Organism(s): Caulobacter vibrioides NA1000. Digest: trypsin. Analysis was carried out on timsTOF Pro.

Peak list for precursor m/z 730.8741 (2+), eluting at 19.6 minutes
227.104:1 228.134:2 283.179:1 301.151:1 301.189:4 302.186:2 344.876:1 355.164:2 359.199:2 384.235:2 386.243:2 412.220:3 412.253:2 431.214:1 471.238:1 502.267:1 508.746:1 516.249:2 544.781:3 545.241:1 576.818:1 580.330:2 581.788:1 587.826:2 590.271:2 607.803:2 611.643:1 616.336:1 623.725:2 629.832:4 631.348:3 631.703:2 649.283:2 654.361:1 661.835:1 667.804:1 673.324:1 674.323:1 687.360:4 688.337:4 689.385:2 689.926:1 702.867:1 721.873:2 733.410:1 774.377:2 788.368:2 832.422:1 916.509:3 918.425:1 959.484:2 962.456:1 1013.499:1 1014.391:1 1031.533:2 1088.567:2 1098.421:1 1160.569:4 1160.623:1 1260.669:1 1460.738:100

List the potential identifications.
AMGIGDKTGSIEPGK
Probability: 0.99
Other candidates: none close

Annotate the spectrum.
301.189 [y3+] | 412.220 [y4-H2O+] | 544.781 [y11++] | 545.241 [b6+] | 629.832 [y13++] | 673.324 [b7+] | 687.360 [y7+] | 721.873 [precursor-H2O++] | 774.377 [b8+] | 916.509 [y9+] | 918.425 [b10+] | 1013.499 [b11-H2O+] | 1031.533 [b11+] | 1088.567 [y11+] | 1160.569 [b12+] | 1460.738 [precursor+]

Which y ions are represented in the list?
y3, y7, y9, y11 and y13.